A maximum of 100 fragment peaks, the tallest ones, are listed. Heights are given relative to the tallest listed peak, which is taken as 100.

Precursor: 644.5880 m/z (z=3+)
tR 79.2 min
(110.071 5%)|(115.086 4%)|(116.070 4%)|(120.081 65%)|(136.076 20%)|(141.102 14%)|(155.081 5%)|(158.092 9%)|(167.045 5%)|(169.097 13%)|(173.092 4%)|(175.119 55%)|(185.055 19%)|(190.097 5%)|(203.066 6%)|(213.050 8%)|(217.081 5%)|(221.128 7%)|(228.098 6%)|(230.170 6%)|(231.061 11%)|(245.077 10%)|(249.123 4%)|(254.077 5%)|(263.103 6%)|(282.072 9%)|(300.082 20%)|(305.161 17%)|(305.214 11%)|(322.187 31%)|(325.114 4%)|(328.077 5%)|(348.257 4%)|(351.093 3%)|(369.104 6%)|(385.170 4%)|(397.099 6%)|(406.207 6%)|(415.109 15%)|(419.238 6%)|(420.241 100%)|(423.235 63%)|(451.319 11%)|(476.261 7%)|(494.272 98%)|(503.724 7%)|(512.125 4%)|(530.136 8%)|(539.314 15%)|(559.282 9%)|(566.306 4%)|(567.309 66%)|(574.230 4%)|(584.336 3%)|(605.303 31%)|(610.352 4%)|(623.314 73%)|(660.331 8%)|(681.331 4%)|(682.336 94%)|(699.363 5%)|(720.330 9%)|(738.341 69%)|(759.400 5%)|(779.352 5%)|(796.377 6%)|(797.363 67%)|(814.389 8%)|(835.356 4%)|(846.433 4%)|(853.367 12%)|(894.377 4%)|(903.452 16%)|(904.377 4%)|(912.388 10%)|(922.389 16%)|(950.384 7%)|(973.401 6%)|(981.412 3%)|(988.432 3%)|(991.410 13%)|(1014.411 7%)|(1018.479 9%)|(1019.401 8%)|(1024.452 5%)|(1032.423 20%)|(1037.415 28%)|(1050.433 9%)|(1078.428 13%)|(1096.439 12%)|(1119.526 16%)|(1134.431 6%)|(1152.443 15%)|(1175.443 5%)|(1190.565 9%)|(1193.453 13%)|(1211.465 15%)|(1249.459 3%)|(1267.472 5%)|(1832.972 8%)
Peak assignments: 175.119 (y1), 322.187 (y2), 423.235 (y3), 494.272 (y4), 623.314 (y5), 738.341 (y6), 853.367 (y7), 420.241 (b1), 567.309 (b2), 682.336 (b3), 797.363 (b4), 912.388 (b5), 158.092 (y1-NH3), 305.161 (y2-NH3), 406.207 (y3-NH3), 476.261 (y4-H2O), 605.303 (y5-H2O), 720.330 (y6-H2O), 835.356 (y7-H2O), 922.389 (y8-H3PO4), 1037.415 (y9-H3PO4), 1152.443 (y10-H3PO4), 1267.472 (y11-H3PO4), 779.352 (b4-H2O), 894.377 (b5-H2O), 981.412 (b6-H3PO4), 1096.439 (b7-H3PO4), 1211.465 (b8-H3PO4), 539.314 (a2), 155.081 (internal AT-H2O), 173.092 (internal AT), 203.066 (internal DD-CO), 217.081 (internal DE-CO), 221.128 (internal TF-CO), 231.061 (internal DD), 245.077 (internal DE), 249.123 (internal TF), 263.103 (internal FD), 120.081 (F immonium), 305.214 (whole tag)
Peptide call: (tmtpro)-DFDDDS(ph)DDEATFR, probability 99%
Calculated mass: 1930.7431 Da | Error: -0.5 ppm | Bond coverage: 12 of 12 | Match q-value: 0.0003 | Precursor neutral mass: 1930.742 Da | Order not fixed by the main ion series: none

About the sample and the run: This sample is of Rattus norvegicus origin. Young adult (8 weeks) and aged (70 weeks) rats received ethanol or water by gavage every other day ten times, then were tested for spatial memory and behavioral flexibility. Hippocampal proteomes and phosphoproteomes were compared between ethanol- and water-treated rats within each age group using TMTpro multiplexing, with one plex per age group fractionated into many runs. Sample conditions: material: hippocampus; time: young adult (8 weeks old at start); extract: phosphopeptide enrichment; tmt mix: ethanol gavage and water gavage rats; fraction: 3. Proteolysis was carried out with trypsin. Acquisition was done on Q Exactive HF.